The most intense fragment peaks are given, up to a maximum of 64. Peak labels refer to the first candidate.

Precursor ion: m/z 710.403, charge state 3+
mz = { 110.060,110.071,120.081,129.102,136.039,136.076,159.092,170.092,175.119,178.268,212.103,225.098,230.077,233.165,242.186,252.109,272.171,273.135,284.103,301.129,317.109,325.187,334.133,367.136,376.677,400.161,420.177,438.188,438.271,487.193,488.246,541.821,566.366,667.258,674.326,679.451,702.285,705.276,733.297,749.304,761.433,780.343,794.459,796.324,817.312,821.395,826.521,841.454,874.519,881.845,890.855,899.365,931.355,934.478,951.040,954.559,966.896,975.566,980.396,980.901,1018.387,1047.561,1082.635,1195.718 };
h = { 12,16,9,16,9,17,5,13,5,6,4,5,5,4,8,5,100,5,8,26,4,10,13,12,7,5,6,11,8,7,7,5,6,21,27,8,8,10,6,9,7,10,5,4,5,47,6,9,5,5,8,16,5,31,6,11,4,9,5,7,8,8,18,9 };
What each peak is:
- 175.119: y1
- 272.171: y2
- 488.246: y4
- 674.326: y5
- 821.395: y6
- 934.478: y7
- 1047.561: y8
- 242.186: b2
- 566.366: b5
- 679.451: b6
- 826.521: b7
- 1082.635: b9
- 541.821: b9 2+
- 1195.718: b10
- 212.103: internal PN
- 325.187: internal PNI
- 438.271: internal PNII
- 120.081: immonium F
- 159.092: immonium W
Rank 1: LKPNIIFQQLLFWTDPR
ID confidence: 99%
Also possible: none
Theoretical neutral mass: 2128.1833 Da; Intensity explained: 45%; Cleavages seen: 11 of 16; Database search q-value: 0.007; Source protein: Condensin complex subunit 3 (YCG1, Q06680); Protein positions: 797-813; Protein's organism: Saccharomyces cerevisiae; Neutral mass: 2128.187 Da; Termini: one end was not made by the enzyme; Stretches of unproven order: L1-K2, P3-I5, T14-D15

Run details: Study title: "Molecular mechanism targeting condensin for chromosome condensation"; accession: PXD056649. Sampled organism(s): Saccharomyces cerevisiae. Recorded for this sample: material: recombinant Sgo1 (350-590) with Ycg1 (6-932, delta 499-555)-Brn1 (384-529); treatment: BS3 crosslinking; extract: gel band, trypsin digest. Enzymatic digestion was performed using trypsin. MS instrument: Orbitrap Fusion Lumos.